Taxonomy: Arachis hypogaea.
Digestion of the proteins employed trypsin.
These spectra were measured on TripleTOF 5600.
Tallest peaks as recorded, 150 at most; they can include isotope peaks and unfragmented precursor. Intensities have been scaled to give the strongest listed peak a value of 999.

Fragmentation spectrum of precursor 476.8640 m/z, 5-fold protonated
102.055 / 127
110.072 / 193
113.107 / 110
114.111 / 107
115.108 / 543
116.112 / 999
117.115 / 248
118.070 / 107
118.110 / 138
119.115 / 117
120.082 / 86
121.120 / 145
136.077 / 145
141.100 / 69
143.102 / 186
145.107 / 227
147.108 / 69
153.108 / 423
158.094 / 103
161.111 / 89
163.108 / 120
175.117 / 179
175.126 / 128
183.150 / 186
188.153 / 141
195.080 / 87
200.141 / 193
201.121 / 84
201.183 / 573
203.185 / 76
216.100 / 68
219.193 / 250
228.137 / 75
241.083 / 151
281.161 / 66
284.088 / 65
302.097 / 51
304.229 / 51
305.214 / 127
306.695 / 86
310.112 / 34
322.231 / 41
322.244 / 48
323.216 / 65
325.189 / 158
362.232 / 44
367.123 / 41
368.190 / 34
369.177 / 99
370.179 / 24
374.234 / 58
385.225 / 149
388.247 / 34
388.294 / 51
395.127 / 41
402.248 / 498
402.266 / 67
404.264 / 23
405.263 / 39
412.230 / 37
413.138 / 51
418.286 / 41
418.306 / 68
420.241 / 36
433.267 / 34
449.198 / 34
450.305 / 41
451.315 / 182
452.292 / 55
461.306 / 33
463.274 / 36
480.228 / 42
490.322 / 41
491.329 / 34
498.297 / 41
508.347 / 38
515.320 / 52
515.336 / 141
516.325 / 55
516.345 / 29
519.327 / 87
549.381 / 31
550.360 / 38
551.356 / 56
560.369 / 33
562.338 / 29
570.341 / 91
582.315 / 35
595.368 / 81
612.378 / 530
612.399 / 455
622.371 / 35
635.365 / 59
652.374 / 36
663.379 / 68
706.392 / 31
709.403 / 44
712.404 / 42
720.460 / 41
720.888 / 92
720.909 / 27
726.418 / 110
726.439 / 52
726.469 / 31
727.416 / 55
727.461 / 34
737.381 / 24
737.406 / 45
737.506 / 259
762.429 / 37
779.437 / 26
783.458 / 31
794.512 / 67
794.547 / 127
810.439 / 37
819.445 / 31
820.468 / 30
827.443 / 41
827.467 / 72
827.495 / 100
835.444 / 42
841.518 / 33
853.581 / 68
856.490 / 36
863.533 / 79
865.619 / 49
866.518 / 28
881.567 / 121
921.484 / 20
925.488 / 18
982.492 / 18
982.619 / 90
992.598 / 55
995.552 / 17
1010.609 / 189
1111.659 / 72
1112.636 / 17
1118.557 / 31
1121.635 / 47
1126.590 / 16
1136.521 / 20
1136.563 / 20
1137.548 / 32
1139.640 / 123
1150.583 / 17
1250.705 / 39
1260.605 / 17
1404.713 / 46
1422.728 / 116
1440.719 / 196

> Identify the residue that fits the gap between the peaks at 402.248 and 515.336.
It works out to 113.088, which fits leucine or isoleucine (L/I) (residue mass 113.084).

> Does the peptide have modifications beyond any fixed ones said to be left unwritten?
Yes (an iTRAQ 8-plex tag on the N-terminus and an iTRAQ 8-plex tag on K1).

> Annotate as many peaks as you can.
102.055 is Imm-E | 113.107 is reporter | 114.111 is reporter | 115.108 is reporter | 116.112 is reporter | 117.115 is reporter | 118.110 is reporter | 119.115 is reporter | 121.120 is reporter | 158.094 is y1-NH3+ | 175.117 is y1+ | 284.088 is EGD-H2O internal | 302.097 is EGD internal | 306.695 is y5++ | 385.225 is y3-NH3+ | 402.248 is y3+ | 498.297 is y4-NH3+ | 515.336 is y4+ | 595.368 is y5-NH3+ | 612.378 is y5+ | 709.403 is y6-NH3+ | 720.888 is b8++ | 726.418 is y6+ | 727.416 is y6+ isotope | 737.506 is b1+ | 794.547 is b2+ | 810.439 is y7-NH3+ | 827.467 is y7+ | 853.581 is a3+ | 881.567 is b3+ | 992.598 is b4-H2O+ | 1010.609 is b4+ | 1111.659 is a5+ | 1121.635 is b5-H2O+ | 1139.640 is b5+ | 1250.705 is b6-H2O+ | 1422.728 is b8-H2O+ | 1440.719 is b8+

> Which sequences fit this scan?
[iTRAQ8plex]-K[iTRAQ8plex]GSEEEGDITNPINLR
Conf.: secure

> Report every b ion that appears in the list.
b1, b2, b3, b4, b5 and b8.

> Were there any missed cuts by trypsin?
The sequence shows 1: after K1.